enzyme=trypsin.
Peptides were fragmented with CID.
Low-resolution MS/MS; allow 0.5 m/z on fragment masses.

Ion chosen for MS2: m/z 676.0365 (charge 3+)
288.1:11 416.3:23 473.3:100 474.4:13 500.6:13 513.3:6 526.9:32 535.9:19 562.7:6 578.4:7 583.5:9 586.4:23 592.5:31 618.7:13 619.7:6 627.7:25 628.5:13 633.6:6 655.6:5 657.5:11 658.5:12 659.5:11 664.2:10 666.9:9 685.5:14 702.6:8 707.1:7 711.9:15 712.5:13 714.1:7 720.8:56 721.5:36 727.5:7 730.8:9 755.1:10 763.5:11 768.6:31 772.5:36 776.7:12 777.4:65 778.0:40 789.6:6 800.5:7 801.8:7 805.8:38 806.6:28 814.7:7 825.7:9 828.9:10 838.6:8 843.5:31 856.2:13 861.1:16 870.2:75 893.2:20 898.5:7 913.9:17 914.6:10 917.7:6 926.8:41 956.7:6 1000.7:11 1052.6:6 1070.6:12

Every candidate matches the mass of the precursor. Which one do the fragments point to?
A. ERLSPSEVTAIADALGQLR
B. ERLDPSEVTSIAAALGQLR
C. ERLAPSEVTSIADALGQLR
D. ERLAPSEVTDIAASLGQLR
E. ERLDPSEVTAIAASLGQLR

The answer is A.

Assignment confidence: secure, 99%
Fragment ions: 288.1 = y2 | 416.3 = y3 | 473.3 = y4 | 474.4 = y4 isotope | 500.6 = b9²⁺ | 526.9 = b10-H2O²⁺ | 535.9 = b10²⁺ | 583.5 = b11-H2O²⁺ or b5 | 586.4 = y5 | 592.5 = b11²⁺ | 627.7 = b12²⁺ | 657.5 = y6 | 685.5 = b13²⁺ | 711.9 = b14-H2O²⁺ | 720.8 = b14²⁺ | 768.6 = b15-H2O²⁺ | 772.5 = y7 | 777.4 = b15²⁺ | 805.8 = b16²⁺ | 814.7 = y16²⁺ | 843.5 = y8 | 861.1 = b17-H2O²⁺ | 870.2 = b17²⁺ | 898.5 = b8 | 917.7 = b18-H2O²⁺ | 926.8 = b18²⁺ | 956.7 = y9 | 1052.6 = b10-H2O | 1070.6 = b10